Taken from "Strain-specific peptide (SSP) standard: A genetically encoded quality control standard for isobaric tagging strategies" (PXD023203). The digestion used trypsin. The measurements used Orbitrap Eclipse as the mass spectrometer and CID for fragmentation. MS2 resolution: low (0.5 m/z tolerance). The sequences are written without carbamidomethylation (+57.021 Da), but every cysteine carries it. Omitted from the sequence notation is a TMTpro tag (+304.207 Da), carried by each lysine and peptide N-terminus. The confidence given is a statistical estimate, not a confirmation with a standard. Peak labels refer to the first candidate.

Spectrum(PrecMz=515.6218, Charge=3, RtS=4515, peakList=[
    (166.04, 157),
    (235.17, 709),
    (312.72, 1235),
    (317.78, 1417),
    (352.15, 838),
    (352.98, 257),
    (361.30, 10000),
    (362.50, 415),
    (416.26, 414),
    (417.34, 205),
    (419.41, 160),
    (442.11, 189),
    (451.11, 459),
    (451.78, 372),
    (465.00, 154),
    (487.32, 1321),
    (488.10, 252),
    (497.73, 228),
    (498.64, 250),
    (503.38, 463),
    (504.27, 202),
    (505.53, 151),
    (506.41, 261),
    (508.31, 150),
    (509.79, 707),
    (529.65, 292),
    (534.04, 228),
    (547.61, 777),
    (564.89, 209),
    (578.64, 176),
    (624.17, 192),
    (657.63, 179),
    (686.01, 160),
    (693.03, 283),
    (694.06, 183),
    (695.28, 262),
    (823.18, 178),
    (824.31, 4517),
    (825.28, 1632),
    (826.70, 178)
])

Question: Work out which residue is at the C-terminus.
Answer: R, that is, arginine.

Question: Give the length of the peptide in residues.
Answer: 12 residues in total.

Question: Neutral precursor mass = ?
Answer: Taking the proton mass 1.00728 off the m/z and then multiplying by 3 gives 1543.844 Da.

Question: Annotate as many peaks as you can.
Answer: 361.30 = y7++ | 824.31 = b5 | 825.28 = b5 isotope | 487.32 = y5 | 312.72 = y6++ | 352.15 = y7-H2O++ | 509.79 = precursor-H2O+++ | 416.26 = y4 | 529.65 = b7++

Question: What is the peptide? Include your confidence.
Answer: FSGLDPHALAGR - 0.99

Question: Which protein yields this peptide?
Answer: Cysteine sulfinic acid decarboxylase (Csad, Q9DBE0), residues 94 to 105.

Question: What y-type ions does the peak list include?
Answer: y4, y5, y6 and y7.